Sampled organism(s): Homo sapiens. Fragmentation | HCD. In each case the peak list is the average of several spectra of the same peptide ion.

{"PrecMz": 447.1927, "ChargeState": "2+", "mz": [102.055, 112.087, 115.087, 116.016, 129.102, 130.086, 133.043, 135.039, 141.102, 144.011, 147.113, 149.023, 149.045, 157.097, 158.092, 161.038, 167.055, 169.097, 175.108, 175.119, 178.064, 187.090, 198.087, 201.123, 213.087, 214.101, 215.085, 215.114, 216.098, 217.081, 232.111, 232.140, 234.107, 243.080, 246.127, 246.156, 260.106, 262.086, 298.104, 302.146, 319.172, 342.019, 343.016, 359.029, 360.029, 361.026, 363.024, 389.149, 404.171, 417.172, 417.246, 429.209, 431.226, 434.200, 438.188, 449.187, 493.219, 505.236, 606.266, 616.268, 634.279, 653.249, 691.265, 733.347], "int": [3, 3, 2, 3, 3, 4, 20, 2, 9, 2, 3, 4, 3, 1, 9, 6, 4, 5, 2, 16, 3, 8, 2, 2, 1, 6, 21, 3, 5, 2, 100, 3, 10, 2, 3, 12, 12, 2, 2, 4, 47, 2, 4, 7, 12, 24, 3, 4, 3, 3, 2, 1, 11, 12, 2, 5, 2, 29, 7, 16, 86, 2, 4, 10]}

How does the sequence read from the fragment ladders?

Precursor m/z 447.1927, charge 2+, neutral mass 892.371 Da.

Beginning at water plus a proton (19.018), read the y ions from the C-terminus:
y1 175.119: +156.101 = R
y2 232.140: +57.021 = G
y3 319.172: +87.032 = S
y4 434.200: +115.028 = D
y5 505.236: +71.036 = A
y6 634.279: +129.043 = E
y7 733.347: +99.068 = V
From the final y ion to the whole peptide (MH+): 160.03 = maybe C + G; order not shown

The b ions, taken from the N-terminus, build up from a proton (1.007):
b2 260.106: +259.099 = maybe C + R, or M + Q; order not shown
b3 389.149: +129.043 = E

So far the sequence reads [160.03]VEADSGR, with masses in place of the unread parts.

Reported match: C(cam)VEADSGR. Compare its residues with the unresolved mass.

160.03 Da is C(cam), whose residues add up to 160.031.
The peptide's calculated mass is 892.371 Da.

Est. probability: 99%
Peak annotations:
- y(1), 175.12
- y(2), 232.14
- y(3), 319.17
- y(4), 434.20
- y(5), 505.24
- y(6), 634.28
- y(7), 733.35
- b(2), 260.11
- b(3), 389.15
- y(1)-NH3, 158.09
- y(2)-NH3, 215.11
- y(3)-NH3, 302.15
- y(4)-NH3, 417.17
- y(6)-H2O, 616.27
- a(1), 133.04
- a(2), 232.11
- precursor-H2O(2+), 438.19
- imm E, 102.06
- imm R-NH3, 112.09